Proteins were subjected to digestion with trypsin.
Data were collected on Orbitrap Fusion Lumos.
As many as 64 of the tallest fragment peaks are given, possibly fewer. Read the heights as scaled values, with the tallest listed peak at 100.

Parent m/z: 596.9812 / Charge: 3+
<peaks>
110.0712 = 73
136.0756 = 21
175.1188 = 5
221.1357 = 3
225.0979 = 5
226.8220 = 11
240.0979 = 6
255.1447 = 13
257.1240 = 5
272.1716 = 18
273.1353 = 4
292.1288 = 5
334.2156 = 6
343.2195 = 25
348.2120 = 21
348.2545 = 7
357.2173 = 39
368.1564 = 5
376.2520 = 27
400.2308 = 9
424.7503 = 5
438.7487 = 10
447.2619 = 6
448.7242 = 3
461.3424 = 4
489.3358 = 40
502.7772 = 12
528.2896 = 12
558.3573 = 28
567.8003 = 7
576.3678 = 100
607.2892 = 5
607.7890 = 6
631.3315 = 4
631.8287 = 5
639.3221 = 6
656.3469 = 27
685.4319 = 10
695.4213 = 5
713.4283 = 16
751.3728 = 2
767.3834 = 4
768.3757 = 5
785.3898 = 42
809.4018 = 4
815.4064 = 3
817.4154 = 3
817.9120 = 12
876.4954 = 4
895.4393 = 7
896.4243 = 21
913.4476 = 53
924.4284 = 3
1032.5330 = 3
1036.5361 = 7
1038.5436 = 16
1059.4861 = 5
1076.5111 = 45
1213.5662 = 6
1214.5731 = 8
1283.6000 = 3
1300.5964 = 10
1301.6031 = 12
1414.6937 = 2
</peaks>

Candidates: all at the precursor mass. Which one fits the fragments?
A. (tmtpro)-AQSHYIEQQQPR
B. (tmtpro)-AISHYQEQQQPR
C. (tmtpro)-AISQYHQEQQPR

Option: B; peptide: (tmtpro)-AISHYQEQQQPR.

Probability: 0.99
Peaks accounted for: 110.07 [imm(H)], 136.08 [imm(Y)], 175.12 [y1], 225.10 [internal SH], 255.14 [y2-NH3], 257.12 [internal QQ], 272.17 [y2], 292.13 [internal YQ], 348.21 [b4-H2O^2], 348.25 [a1], 357.22 [b4^2], 376.25 [b1], 400.23 [y3], 438.75 [b5^2], 461.34 [a2], 489.34 [b2], 502.78 [b6^2], 528.29 [y4], 558.36 [b3-H2O], 576.37 [b3], 607.29 [y9^2], 607.79 [y9^2 13C], 631.33 [b8^2], 631.83 [b8^2 13C], 639.32 [y5-NH3], 656.35 [y5], 685.43 [a4], 695.42 [b4-H2O], 713.43 [b4], 767.38 [y6-H2O], 785.39 [y6], 876.50 [b5], 895.44 [y7-H2O], 896.42 [y7-NH3], 913.45 [y7], 1059.49 [y8-NH3], 1076.51 [y8], 1213.57 [y9], 1214.57 [y9 13C], 1300.60 [y10], 1301.60 [y10 13C]